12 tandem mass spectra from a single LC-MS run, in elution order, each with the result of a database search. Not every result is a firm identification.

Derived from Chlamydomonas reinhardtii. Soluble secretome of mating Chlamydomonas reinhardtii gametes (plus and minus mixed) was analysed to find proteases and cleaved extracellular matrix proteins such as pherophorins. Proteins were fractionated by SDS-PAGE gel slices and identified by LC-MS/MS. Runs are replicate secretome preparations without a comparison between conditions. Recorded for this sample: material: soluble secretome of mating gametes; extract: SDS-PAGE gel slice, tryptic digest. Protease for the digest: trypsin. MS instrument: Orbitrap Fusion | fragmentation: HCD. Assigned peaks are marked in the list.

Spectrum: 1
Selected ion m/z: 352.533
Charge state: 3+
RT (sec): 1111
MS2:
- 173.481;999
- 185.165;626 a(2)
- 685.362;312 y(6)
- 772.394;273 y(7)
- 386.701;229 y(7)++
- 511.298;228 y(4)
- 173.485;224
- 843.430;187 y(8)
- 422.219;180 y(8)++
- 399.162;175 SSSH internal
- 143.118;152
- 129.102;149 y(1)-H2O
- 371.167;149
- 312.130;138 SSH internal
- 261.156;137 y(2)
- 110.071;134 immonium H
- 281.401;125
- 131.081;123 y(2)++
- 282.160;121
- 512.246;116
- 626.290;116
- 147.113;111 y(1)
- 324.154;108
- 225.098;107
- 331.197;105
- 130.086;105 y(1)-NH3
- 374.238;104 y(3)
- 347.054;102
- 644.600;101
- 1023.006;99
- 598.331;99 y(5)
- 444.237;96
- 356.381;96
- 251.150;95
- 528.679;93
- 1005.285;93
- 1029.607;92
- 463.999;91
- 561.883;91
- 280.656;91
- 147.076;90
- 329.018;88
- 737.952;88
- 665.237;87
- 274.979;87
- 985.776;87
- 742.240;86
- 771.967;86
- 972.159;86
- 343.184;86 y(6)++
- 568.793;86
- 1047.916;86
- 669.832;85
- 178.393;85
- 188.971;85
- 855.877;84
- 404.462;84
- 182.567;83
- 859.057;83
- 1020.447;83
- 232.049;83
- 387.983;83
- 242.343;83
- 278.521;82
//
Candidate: IVASSSHLNK (prob. 99%)

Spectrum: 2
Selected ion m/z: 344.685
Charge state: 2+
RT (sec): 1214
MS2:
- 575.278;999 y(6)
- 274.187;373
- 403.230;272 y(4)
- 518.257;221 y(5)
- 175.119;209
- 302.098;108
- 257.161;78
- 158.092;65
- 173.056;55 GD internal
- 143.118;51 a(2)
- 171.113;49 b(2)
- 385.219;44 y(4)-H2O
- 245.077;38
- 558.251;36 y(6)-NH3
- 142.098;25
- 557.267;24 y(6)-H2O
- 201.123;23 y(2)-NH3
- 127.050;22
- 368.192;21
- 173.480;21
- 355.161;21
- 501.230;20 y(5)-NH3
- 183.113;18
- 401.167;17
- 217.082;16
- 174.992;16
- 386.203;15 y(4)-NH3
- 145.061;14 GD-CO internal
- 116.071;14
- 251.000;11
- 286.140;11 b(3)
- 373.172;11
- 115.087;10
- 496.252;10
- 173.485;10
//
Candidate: LGDANAK (prob. 90%)

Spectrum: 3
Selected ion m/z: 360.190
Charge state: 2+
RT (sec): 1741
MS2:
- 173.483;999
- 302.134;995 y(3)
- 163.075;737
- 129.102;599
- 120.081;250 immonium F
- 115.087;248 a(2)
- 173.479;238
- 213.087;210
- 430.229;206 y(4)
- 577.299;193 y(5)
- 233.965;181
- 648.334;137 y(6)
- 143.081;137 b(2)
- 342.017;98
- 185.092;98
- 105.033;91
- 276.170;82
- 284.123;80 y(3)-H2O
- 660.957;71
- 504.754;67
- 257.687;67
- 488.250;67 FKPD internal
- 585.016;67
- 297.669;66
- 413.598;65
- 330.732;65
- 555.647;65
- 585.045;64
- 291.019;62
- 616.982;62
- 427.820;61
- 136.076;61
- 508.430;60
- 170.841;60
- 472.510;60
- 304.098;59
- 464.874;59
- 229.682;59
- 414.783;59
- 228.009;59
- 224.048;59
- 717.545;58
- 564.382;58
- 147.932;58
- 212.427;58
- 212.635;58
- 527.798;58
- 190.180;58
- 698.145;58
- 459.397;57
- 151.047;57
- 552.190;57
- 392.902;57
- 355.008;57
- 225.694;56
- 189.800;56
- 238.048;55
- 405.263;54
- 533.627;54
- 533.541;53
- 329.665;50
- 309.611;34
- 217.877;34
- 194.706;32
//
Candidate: AAFKPDA (prob. 95%)

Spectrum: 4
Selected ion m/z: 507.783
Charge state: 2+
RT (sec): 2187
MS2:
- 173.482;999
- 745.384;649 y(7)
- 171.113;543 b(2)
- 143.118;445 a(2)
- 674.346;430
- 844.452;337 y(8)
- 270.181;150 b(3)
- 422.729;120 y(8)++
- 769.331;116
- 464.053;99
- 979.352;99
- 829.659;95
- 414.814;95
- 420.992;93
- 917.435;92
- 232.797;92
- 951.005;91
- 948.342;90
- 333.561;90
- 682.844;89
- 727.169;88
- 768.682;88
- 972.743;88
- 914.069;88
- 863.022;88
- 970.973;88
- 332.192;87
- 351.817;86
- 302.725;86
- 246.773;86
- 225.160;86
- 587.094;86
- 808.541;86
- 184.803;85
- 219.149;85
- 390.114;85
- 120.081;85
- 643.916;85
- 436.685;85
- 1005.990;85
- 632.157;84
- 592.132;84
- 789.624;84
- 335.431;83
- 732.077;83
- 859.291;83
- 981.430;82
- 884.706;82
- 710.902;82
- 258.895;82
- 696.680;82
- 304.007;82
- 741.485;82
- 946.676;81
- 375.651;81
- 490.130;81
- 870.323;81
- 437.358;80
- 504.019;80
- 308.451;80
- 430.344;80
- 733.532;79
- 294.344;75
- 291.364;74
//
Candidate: GLVLPSESGR (prob. 60%)

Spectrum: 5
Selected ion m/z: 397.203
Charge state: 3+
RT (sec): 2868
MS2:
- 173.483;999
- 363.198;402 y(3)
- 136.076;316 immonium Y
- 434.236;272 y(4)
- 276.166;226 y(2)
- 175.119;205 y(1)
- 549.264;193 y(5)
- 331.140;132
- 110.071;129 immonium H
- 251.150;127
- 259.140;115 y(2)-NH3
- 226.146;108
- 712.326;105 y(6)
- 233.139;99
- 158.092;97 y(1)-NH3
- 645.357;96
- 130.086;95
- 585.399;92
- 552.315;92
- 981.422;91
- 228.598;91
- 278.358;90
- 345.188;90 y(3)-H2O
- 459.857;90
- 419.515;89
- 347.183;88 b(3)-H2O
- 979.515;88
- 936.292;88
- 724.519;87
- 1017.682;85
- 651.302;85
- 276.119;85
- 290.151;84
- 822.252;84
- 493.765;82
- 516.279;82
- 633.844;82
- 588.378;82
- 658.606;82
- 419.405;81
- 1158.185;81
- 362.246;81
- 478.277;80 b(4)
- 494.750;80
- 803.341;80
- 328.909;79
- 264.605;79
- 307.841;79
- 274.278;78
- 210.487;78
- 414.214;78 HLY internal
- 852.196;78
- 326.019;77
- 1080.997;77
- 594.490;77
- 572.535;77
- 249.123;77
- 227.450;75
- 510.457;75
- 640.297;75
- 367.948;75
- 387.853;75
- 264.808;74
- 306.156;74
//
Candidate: NLHLYDASTR (prob. 99%)

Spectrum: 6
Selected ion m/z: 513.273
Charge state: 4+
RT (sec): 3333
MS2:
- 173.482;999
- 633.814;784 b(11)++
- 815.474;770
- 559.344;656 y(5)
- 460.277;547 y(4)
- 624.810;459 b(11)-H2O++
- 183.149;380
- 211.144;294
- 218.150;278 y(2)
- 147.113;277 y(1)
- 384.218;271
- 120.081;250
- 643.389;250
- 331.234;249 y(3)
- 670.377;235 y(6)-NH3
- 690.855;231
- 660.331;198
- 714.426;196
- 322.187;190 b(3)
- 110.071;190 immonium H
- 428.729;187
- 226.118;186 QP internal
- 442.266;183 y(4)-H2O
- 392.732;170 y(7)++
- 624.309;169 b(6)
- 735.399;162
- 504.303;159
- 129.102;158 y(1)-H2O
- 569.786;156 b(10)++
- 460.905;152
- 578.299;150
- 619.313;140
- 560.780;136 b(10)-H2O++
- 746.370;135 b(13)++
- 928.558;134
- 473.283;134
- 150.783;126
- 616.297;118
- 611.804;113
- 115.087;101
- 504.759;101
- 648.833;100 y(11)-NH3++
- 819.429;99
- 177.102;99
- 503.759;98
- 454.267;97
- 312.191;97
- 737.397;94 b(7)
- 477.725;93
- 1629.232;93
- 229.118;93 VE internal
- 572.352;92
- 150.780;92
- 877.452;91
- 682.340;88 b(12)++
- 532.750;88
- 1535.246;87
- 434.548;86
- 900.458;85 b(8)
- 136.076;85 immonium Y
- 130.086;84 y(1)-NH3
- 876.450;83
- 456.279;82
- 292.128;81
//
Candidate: LAHTSNLYHTQPQVELAK (prob. 99%)

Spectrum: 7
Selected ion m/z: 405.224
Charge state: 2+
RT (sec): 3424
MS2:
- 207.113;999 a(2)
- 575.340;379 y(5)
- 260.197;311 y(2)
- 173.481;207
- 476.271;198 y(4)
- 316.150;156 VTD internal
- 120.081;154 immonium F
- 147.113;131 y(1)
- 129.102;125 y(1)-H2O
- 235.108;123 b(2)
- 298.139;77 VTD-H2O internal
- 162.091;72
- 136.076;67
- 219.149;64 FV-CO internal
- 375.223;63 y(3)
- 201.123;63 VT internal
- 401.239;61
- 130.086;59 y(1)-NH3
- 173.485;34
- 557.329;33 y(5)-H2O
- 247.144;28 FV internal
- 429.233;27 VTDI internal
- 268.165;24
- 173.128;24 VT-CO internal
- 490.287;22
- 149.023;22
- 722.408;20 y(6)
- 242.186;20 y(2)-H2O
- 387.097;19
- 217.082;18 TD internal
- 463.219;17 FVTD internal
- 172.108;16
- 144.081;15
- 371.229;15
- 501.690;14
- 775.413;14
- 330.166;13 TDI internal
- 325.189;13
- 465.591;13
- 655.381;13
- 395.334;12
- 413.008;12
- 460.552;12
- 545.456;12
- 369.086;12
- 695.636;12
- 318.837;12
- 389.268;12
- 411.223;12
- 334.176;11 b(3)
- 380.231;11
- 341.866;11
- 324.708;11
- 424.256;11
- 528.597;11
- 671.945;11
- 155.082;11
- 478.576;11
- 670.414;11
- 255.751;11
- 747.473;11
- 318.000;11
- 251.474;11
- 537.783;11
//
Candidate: SFVTDIK (prob. 99%)

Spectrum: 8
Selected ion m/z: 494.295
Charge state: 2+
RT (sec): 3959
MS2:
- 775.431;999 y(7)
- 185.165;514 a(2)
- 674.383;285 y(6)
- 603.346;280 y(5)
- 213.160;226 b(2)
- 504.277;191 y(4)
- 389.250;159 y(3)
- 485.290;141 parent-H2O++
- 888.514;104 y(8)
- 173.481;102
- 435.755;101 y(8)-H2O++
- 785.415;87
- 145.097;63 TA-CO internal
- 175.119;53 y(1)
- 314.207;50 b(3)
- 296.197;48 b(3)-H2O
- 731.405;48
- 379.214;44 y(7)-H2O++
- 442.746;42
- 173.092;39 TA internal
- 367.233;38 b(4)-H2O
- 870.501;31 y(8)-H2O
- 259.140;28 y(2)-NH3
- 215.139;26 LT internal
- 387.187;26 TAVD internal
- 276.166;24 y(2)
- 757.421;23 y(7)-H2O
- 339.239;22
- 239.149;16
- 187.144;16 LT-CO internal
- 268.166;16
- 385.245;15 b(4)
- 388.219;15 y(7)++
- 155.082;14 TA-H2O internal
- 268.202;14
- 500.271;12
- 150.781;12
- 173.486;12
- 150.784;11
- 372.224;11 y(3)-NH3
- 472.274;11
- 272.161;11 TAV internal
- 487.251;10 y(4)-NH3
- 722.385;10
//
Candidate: VLTAVDLTR (prob. 99%)

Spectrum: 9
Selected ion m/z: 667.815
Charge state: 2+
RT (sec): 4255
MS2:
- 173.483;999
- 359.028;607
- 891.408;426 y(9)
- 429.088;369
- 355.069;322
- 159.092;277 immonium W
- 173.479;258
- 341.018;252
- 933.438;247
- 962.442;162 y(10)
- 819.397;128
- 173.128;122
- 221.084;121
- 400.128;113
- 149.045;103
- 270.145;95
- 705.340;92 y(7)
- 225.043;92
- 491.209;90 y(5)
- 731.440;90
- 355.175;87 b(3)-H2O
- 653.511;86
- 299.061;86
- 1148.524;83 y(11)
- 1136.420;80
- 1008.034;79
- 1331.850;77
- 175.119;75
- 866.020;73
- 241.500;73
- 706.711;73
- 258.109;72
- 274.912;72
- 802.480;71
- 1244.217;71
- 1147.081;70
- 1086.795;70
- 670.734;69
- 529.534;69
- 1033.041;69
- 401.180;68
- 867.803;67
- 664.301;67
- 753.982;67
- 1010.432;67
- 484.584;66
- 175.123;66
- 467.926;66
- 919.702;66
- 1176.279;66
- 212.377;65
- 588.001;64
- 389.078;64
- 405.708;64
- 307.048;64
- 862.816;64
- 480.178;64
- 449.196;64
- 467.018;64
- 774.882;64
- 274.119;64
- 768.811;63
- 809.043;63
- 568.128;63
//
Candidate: VSWAGELTDGDGK (prob. 90%)

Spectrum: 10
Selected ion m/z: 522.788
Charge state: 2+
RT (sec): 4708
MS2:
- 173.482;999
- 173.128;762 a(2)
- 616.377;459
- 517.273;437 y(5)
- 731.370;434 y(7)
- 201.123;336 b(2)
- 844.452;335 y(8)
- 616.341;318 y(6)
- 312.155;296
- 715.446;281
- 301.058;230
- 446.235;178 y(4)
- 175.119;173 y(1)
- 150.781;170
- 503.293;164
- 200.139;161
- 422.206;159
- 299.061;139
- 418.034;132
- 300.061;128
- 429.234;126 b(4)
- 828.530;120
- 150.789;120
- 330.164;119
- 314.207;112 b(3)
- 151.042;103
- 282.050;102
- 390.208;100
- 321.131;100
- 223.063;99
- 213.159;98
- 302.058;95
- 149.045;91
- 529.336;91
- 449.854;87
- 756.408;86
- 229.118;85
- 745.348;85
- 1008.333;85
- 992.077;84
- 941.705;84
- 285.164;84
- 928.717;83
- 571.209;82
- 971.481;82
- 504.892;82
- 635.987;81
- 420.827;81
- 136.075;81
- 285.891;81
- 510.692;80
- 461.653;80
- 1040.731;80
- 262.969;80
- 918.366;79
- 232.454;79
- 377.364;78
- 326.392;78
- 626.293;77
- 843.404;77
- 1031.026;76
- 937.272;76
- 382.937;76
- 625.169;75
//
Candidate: SLLDVAGVDR (prob. 99%)

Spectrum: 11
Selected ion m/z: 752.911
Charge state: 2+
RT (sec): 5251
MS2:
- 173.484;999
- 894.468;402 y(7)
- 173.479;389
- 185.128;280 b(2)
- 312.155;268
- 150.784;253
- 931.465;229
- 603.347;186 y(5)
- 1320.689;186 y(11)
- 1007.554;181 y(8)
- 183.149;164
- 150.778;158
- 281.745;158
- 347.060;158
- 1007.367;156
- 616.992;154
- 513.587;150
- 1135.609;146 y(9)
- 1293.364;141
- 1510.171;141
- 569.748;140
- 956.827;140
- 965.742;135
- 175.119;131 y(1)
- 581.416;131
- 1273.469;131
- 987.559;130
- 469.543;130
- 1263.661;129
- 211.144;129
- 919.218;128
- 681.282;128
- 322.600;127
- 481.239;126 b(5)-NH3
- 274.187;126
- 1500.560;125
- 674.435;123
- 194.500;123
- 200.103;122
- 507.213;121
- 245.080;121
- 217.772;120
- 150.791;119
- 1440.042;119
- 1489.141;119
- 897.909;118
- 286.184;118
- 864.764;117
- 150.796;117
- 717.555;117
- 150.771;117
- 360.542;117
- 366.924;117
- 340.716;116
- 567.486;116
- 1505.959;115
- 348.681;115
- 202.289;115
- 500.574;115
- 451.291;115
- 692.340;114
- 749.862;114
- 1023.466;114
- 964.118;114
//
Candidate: IAANQLQYSLLDR (prob. 99%)

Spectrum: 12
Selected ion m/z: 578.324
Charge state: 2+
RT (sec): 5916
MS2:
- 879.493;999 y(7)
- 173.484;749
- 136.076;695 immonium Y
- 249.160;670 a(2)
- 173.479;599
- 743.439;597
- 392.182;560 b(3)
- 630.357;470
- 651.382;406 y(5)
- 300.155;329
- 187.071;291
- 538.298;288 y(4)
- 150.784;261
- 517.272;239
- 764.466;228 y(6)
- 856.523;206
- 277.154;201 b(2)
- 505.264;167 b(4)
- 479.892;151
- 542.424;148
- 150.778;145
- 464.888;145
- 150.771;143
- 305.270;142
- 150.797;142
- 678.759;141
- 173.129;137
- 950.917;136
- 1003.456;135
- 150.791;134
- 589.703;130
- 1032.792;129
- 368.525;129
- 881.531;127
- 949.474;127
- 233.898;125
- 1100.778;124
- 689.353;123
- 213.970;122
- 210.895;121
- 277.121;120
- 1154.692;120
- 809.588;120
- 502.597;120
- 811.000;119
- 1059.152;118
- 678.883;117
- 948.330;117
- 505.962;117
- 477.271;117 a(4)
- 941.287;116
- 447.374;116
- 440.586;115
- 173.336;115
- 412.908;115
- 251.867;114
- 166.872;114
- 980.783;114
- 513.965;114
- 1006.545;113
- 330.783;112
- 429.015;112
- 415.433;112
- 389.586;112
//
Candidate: YLDIILYSR (prob. 99%)